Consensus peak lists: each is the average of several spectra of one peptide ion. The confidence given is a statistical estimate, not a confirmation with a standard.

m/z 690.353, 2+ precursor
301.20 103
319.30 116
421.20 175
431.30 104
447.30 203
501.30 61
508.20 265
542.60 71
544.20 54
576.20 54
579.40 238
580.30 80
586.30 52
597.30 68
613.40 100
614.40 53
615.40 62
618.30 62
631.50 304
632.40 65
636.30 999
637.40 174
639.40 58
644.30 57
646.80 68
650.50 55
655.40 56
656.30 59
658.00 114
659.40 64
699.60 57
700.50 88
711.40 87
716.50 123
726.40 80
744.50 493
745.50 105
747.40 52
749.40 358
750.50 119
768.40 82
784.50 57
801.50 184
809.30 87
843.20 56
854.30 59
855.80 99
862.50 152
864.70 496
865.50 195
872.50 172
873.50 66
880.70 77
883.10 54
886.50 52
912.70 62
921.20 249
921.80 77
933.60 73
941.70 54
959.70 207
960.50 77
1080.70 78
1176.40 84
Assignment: GEIFALLGASGC[Carbamidomethyl]GK
Confidence: very strong
Mods: carbamidomethylation on C12 | Explained intensity: 59% | Source protein: Putrescine transport ATP-binding protein PotG (potG, P31134) | Species: Escherichia coli | Order taken from the database: G1-I3, G11-K14
Peak labels:
301.20 103 unknown
319.30 116 unknown
421.20 175 y4
431.30 104 unknown
447.30 203 b4
501.30 61 b5-NH3
508.20 265 y5
542.60 71 unknown
544.20 54 unknown
576.20 54 unknown
579.40 238 y6
580.30 80 y6 M+1
586.30 52 unknown
597.30 68 unknown
613.40 100 b6-H2O
614.40 53 unknown
615.40 62 unknown
618.30 62 y7-H2O
631.50 304 b6
632.40 65 b6 M+1
636.30 999 y7
637.40 174 y7 M+1
639.40 58 unknown
644.30 57 unknown
646.80 68 unknown
650.50 55 unknown
655.40 56 unknown
656.30 59 unknown
658.00 114 unknown
659.40 64 unknown
699.60 57 unknown
700.50 88 unknown
711.40 87 unknown
716.50 123 a7
726.40 80 b7-H2O
744.50 493 b7
745.50 105 b7 M+1
747.40 52 unknown
749.40 358 y8
750.50 119 y8 M+1
768.40 82 unknown
784.50 57 unknown
801.50 184 b8
809.30 87 unknown
843.20 56 unknown
854.30 59 unknown
855.80 99 unknown
862.50 152 y9
864.70 496 unknown
865.50 195 unknown
872.50 172 b9
873.50 66 b9 M+1
880.70 77 unknown
883.10 54 unknown
886.50 52 unknown
912.70 62 unknown
921.20 249 unknown
921.80 77 unknown
933.60 73 y10
941.70 54 b10-H2O
959.70 207 b10
960.50 77 unknown
1080.70 78 y11
1176.40 84 unknown

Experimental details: Sample from Escherichia coli. The experiment used CID for fragmentation. MS2 resolution: low (0.5 m/z tolerance).